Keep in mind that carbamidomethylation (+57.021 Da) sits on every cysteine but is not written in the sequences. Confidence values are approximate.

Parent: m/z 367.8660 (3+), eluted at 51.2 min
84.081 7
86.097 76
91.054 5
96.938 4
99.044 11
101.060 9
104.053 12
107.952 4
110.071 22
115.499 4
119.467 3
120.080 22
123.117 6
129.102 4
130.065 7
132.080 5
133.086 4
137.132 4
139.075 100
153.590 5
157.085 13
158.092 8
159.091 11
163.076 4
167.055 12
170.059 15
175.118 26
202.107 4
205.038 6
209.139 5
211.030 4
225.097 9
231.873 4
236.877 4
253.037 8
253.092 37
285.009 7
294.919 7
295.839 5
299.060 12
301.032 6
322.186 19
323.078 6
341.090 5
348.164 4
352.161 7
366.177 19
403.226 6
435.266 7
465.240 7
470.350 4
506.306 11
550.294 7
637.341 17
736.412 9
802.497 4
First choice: IDHVMALFR
Estimated probability: 0.99
Alternative assignments: none
Molecular formula: C50H80N14O12S
Precursor error: -3.5 ppm
From protein: 4-alpha-glucanotransferase (malQ, A0A0K2G9G5)
Location: 505-513
Taxon: Nitrospira moscoviensis
Labelled peaks:
86.097 → imm L/I
104.053 → imm M
110.071 → imm H
120.080 → imm F
158.092 → y1-NH3
175.118 → y1
322.186 → y2
348.164 → b3-H2O
352.161 → DHV internal
366.177 → b3
435.266 → y3
465.240 → b4
506.306 → y4
637.341 → y5
736.412 → y6

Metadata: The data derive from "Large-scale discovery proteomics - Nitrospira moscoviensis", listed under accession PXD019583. Sample origin: Nitrospira moscoviensis. The sample: run type: fraction series; strain: M-1; genome: NZ_CP011801.1; material: cells; medium: NOB mineral salts medium with nitrite; setting: membrane bioreactor, steady state; extract: soluble protein fraction, high pH reversed-phase fractionated; fraction: high pH fraction 8. Digestion: trypsin. Instrument of acquisition: Q Exactive.